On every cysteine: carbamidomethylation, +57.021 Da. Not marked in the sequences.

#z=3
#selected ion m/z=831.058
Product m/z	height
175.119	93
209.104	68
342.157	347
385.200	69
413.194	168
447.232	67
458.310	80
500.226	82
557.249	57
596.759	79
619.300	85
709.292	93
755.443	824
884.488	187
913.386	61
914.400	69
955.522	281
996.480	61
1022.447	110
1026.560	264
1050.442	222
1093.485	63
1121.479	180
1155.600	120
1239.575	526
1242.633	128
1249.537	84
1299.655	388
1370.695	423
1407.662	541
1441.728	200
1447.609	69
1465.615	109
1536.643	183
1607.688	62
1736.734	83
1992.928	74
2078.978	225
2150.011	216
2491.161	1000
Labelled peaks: [(175.119, "y(1)+"), (209.104, "int(HA)"), (342.157, "b(3)+"), (385.200, "a(4)+"), (413.194, "b(4)+"), (458.310, "y(4)+"), (500.226, "b(5)+"), (557.249, "b(6)+"), (596.759, "b(13)++"), (755.443, "y(7)+"), (884.488, "y(8)+"), (913.386, "b(10)+"), (955.522, "y(9)+"), (996.480, "y(21)++"), (1022.447, "a(11)+"), (1026.560, "y(10)+"), (1050.442, "b(11)+"), (1093.485, "b(24)-H2O++"), (1121.479, "b(12)+"), (1155.600, "y(11)+"), (1242.633, "y(12)+"), (1249.537, "b(14)+"), (1299.655, "y(13)+"), (1370.695, "y(14)+"), (1441.728, "y(15)+"), (1447.609, "b(16)-H2O+"), (1465.615, "b(16)+"), (1536.643, "b(17)+"), (1607.688, "b(18)+"), (1736.734, "b(19)+"), (2078.978, "y(22)+"), (2150.011, "y(23)+"), (2491.161, "p+")]
Best hit: FGHASGPDGSHAAGSEAAEPAEAVLR
Probability correct: 99%
Calculated mass: 2490.1524 Da
Cleavages seen: 16 of 25
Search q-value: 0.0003

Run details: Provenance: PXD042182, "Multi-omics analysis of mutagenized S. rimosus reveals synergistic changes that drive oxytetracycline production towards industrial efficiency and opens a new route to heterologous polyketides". The sample derives from Streptomyces rimosus subsp. rimosus. Conditions of this sample: material: cells. Protease used: trypsin. The mass spectrometer used for acquisition was Q Exactive HF. Fragment m/z values are singly charged equivalents where a charge could be assigned, and as recorded otherwise.